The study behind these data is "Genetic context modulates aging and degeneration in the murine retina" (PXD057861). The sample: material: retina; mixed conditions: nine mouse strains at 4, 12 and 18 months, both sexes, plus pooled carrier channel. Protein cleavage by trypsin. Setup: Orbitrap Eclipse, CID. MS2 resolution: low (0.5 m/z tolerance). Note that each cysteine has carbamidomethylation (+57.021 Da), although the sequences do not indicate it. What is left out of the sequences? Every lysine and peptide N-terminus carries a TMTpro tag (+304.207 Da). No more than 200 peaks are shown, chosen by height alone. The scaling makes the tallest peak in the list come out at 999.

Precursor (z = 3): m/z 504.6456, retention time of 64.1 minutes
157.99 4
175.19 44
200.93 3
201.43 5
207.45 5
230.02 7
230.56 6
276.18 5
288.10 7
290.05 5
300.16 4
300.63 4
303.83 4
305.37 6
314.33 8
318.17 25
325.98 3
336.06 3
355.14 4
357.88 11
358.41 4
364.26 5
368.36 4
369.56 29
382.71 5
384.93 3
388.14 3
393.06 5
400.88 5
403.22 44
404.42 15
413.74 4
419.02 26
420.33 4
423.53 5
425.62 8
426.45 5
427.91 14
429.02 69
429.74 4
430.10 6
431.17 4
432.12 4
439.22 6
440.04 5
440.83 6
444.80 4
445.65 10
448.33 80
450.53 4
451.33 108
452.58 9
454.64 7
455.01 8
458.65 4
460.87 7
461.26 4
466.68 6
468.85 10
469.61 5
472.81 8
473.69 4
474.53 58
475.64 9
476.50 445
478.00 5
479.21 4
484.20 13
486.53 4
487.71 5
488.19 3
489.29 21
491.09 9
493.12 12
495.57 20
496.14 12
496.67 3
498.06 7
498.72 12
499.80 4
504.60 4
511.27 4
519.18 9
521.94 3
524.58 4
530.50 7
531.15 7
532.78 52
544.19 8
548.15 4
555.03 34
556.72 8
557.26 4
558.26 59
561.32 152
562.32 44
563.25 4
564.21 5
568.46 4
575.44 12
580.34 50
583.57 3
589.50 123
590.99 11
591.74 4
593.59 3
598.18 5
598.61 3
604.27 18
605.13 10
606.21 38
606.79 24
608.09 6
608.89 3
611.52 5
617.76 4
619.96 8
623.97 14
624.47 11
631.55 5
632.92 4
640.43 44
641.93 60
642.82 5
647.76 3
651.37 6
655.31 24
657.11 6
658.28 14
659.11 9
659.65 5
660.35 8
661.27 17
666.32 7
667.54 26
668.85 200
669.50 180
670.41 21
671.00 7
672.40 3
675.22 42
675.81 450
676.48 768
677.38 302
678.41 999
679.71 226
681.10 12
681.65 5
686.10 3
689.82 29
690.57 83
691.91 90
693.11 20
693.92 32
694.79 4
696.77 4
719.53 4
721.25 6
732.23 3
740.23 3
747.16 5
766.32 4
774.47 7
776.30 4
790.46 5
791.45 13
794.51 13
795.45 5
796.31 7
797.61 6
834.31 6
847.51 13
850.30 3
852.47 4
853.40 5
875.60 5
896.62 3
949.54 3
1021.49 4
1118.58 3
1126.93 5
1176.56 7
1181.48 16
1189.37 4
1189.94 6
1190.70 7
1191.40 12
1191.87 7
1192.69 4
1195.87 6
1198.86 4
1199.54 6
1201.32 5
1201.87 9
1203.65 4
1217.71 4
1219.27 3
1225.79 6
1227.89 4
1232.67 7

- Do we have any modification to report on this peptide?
  None.

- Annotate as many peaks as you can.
  * 175.19 = y1
* 318.17 = y2-NH3
* 419.02 = b2++
* 448.33 = y3
* 476.50 = b3++
* 532.78 = b4++
* 555.03 = y6++
* 561.32 = y4
* 562.32 = y4 isotope
* 589.50 = b5++
* 669.50 = b6++
* 676.48 = y5
* 677.38 = y5 isotope

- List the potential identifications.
  VKDILCR
Assignment confidence: 99%

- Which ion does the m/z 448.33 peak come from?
  For m/z 448.33, the assignment is y3: the last 3 residues (LCR), charge 1+.

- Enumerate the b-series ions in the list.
  b2, b3, b4, b5 and b6.